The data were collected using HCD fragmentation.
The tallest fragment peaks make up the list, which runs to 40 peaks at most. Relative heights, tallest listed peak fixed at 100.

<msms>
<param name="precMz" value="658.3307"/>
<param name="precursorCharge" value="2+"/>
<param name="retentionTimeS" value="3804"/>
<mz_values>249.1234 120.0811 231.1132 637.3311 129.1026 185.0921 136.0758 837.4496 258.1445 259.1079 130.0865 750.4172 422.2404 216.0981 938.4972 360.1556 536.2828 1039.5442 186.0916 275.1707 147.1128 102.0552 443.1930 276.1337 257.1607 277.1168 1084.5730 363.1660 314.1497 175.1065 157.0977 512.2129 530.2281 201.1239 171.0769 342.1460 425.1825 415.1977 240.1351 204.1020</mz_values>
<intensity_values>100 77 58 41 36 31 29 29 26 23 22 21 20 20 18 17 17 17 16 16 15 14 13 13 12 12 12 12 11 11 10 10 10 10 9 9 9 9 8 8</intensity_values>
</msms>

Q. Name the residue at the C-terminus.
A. Lysine, written K.

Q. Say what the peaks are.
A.
147.1128: y1 +K
275.1707: y2 +Q
422.2404: y3 +F
536.2828: y4 +N
637.3311: y5 +T
750.4172: y6 +L
837.4496: y7 +S
938.4972: y8 +T
1039.5442: y9 +T
277.1168: b2 +EF
129.1026: y1-18
130.0865: y1-17
257.1607: y2-18
258.1445: y2-17
259.1079: b2-18
360.1556: b3-18
102.0552: a1
249.1234: a2
201.1239: int SL
216.0981: int TN
276.1337: int FQ
363.1660: int TNF
120.0811: immonium F

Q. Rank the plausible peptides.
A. EFTTSLTNFQK (0.99)

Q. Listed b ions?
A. b2.

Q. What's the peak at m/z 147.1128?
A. The peak at m/z 147.1128 is y1: the last residue (K), charge 1+.

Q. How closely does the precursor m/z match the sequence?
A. The m/z should be 658.3301 in theory, so the error is +1.0 ppm.

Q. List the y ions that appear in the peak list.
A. y1, y2, y3, y4, y5, y6, y7, y8 and y9.